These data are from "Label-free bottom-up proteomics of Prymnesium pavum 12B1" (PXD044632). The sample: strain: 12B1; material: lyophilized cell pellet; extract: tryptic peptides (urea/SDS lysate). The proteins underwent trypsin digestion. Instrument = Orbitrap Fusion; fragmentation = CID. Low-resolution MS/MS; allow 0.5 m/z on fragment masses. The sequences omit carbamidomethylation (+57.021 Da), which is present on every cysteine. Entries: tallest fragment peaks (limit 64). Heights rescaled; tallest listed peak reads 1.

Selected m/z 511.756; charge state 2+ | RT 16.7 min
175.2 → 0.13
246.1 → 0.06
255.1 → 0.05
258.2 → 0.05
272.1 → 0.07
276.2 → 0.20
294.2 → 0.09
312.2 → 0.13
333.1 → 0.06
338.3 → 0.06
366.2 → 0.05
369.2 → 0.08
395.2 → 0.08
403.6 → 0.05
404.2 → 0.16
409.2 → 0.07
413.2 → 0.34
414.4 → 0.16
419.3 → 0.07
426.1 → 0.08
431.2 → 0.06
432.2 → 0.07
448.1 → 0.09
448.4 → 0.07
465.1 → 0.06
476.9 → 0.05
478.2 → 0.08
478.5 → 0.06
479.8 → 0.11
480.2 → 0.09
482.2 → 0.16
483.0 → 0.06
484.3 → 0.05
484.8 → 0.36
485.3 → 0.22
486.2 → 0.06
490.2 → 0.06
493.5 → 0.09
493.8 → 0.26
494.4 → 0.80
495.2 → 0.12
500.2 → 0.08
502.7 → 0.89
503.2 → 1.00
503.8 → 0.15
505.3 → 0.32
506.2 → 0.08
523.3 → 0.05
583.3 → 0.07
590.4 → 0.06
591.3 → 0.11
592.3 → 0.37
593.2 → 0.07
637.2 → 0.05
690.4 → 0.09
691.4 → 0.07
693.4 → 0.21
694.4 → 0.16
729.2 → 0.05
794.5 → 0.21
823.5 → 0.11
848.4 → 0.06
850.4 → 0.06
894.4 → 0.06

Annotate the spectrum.
y1 +R (175.2); y2 +T (276.2); y3 +Q (404.2); y4 +T (505.3); y5 +S (592.3); y6 +T (693.4); b4 (431.2); b8 (848.4); y2-H2O (258.2); b3-H2O (312.2); b4-H2O (413.2); b5-H2O (500.2); a6 (591.3); precursor-H2O^2+ (502.7); y4 13C (506.2); y5 13C (593.2)

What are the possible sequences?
{"ESITSTQTR": 0.99}

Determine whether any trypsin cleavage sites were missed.
It has none.

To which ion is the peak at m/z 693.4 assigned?
m/z 693.4: y6, the last 6 residues (TSTQTR), charge 1+.

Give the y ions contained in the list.
y1, y2, y3, y4, y5 and y6.

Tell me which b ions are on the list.
b4 and b8.